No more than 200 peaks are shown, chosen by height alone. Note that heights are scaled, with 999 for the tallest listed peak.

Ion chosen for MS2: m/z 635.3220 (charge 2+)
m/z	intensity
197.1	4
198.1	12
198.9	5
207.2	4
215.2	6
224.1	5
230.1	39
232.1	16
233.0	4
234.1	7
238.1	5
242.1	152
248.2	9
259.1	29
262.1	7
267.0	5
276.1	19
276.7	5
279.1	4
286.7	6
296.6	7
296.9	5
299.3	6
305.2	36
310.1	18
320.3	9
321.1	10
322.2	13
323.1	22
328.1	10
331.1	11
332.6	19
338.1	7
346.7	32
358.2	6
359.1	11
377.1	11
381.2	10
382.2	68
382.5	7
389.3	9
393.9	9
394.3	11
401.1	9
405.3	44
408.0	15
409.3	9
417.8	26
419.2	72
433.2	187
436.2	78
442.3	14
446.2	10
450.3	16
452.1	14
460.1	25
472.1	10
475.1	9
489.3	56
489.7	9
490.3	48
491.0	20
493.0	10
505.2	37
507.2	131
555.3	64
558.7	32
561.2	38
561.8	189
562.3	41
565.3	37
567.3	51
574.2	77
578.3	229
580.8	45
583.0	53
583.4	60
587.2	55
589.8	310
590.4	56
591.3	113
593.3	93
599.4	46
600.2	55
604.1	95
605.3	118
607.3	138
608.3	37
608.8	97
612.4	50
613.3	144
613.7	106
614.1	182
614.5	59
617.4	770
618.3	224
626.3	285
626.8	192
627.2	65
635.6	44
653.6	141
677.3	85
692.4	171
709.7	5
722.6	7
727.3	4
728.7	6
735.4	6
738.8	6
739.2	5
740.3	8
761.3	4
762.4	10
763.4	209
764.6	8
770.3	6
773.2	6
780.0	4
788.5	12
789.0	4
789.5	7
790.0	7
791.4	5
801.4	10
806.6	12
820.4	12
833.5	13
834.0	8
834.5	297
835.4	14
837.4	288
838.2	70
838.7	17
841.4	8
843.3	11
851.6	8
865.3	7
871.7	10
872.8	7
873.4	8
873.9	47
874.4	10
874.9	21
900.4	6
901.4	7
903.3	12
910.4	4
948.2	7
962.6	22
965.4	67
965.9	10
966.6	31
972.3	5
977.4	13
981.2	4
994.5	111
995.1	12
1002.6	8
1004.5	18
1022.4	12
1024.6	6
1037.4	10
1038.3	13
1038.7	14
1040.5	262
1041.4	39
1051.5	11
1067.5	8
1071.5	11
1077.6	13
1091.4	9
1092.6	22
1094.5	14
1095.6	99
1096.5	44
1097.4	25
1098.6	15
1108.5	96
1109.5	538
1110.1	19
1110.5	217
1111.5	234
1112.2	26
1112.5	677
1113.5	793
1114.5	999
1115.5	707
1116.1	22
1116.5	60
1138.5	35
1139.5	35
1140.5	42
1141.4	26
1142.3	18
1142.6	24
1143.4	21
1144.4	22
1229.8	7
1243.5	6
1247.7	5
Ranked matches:
1) (tmtpro)-QC(cam)VAAC(cam)TR [secure, 99%]
Molecular formula: C44[13C]7H89N15[15N]2O16S2 | Calculated mass: 1268.6290 Da | Precursor error: +0.3 ppm | Protein match: Mycothiol-dependent maleylpyruvate isomerase metal-binding domain-containing protein (KY5_3890c, A0A291QBG1) | Position in protein: 174-181 | Species: Streptomyces formicae
Marked peaks: 834.5 b5; 837.4 y7; 626.3 parent-18(2+); 578.3 y5; 763.4 b4; 433.2 b1; 692.4 b3; 507.2 y4; 994.5 b6; 1095.6 b7; 593.3 b2; 677.3 y6; 436.2 y3; 838.2 y7 13C; 489.3 y4-18; 405.3 a1; 1096.5 b7 13C; 561.2 y5-17; 565.3 a2; 259.1 y2-17; 835.4 b5 13C; 764.6 b4 13C

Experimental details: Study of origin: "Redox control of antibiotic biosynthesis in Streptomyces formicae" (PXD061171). Species of origin: Streptomyces formicae. Experimental condition: material: whole-cell biomass; medium: SFM agar; time: 5 days growth. The digest was prepared with trypsin. Spectra from Orbitrap Eclipse, fragmentation method CID. Fragments were measured at unit resolution, so match them within 0.5 m/z.